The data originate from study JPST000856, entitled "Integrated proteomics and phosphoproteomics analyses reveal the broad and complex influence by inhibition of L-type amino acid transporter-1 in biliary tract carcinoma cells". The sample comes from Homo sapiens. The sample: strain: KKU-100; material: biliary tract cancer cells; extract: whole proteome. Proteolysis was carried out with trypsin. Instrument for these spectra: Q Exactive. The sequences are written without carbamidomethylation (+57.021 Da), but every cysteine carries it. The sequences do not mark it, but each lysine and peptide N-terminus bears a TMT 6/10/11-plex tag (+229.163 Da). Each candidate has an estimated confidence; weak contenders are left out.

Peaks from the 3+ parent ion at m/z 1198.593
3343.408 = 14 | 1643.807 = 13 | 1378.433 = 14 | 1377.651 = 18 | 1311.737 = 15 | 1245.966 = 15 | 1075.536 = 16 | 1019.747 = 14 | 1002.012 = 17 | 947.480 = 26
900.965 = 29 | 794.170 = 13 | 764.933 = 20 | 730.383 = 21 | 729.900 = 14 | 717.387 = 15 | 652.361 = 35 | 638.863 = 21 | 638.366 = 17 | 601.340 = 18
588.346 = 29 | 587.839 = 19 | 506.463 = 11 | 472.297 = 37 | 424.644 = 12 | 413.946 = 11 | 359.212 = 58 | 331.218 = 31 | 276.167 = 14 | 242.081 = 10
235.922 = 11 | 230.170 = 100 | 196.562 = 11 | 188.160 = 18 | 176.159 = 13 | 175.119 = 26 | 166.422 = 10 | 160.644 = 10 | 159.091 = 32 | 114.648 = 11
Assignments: y1 = 175.119, y2 = 276.167, y5 = 588.346, y6 = 717.387, y8 = 947.480, y9 = 1075.536, y12 = 1377.651, b1 = 359.212, b2 = 472.297, b3 = 601.340, b4 = 730.383, b6++ = 587.839, b7++ = 652.361, b12++ = 900.965, a1 = 331.218, imm. W = 159.091, cleaved tag = 230.170
Sequence: EIEESKEPGVEDTEWSNTQTEEAIQTR (99%)
Formula: C146[13C]8H243N37[15N]2O59
Measured neutral mass: 3592.757 Da